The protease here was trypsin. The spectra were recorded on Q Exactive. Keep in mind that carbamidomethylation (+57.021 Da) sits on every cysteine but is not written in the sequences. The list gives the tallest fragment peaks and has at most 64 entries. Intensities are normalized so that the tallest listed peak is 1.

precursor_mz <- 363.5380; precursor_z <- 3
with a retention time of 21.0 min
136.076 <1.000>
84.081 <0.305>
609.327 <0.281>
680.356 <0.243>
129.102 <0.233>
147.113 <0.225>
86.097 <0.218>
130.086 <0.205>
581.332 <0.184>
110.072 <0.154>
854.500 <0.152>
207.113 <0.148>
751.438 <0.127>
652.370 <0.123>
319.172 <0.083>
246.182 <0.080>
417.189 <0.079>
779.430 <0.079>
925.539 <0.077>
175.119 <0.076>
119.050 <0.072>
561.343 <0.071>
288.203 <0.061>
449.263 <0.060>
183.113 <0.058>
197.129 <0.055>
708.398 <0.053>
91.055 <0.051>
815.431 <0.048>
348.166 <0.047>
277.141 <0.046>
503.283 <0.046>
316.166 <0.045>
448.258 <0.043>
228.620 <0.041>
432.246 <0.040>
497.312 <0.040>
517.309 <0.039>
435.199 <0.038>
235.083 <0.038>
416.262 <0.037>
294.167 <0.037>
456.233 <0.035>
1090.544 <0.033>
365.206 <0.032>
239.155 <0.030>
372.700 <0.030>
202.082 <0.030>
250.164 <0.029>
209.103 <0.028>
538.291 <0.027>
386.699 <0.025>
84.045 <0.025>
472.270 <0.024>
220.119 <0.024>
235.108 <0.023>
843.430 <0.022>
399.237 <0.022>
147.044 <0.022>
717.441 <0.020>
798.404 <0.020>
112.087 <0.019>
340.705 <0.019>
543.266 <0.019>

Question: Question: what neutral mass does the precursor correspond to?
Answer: Subtract 1.00728 from the m/z and multiply the result by 3: 1087.592 Da.

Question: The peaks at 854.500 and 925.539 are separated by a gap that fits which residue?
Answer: The spacing comes out at 71.039. That corresponds to alanine (A), residue mass 71.037.

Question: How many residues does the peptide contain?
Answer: The peptide is 9 residues long.

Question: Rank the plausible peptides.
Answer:
1. YAHRPFAVK: 0.99

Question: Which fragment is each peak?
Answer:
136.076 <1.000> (Y immonium)
84.081 <0.305> (K-NH3 immonium)
609.327 <0.281> (?)
680.356 <0.243> (?)
129.102 <0.233> (y1-H2O)
147.113 <0.225> (y1)
86.097 <0.218> (?)
130.086 <0.205> (y1-NH3)
581.332 <0.184> (?)
110.072 <0.154> (H immonium)
854.500 <0.152> (y7)
207.113 <0.148> (a2)
751.438 <0.127> (?)
652.370 <0.123> (?)
319.172 <0.083> (?)
246.182 <0.080> (y2)
417.189 <0.079> (?)
779.430 <0.079> (?)
925.539 <0.077> (y8)
175.119 <0.076> (?)
119.050 <0.072> (?)
561.343 <0.071> (y5)
288.203 <0.061> (?)
449.263 <0.060> (?)
183.113 <0.058> (?)
197.129 <0.055> (?)
708.398 <0.053> (?)
91.055 <0.051> (?)
815.431 <0.048> (a7)
348.166 <0.047> (?)
277.141 <0.046> (?)
503.283 <0.046> (?)
316.166 <0.045> (int PFA)
448.258 <0.043> (?)
228.620 <0.041> (?)
432.246 <0.040> (?)
497.312 <0.040> (?)
517.309 <0.039> (?)
435.199 <0.038> (?)
235.083 <0.038> (?)
416.262 <0.037> (?)
294.167 <0.037> (?)
456.233 <0.035> (?)
1090.544 <0.033> (?)
365.206 <0.032> (int AHR)
239.155 <0.030> (?)
372.700 <0.030> (?)
202.082 <0.030> (?)
250.164 <0.029> (?)
209.103 <0.028> (?)
538.291 <0.027> (int HRPF)
386.699 <0.025> (b6++)
84.045 <0.025> (?)
472.270 <0.024> (int RPFA)
220.119 <0.024> (?)
235.108 <0.023> (b2)
843.430 <0.022> (b7)
399.237 <0.022> (?)
147.044 <0.022> (?)
717.441 <0.020> (y6)
798.404 <0.020> (?)
112.087 <0.019> (R-NH3 immonium)
340.705 <0.019> (?)
543.266 <0.019> (?)

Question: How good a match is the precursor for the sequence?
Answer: Error in ppm: -0.5 (calculated m/z 363.5382).

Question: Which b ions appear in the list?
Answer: b2, b6 and b7.

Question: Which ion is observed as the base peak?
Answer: The signal at m/z 136.076 is annotated Y immonium: the immonium ion of tyrosine.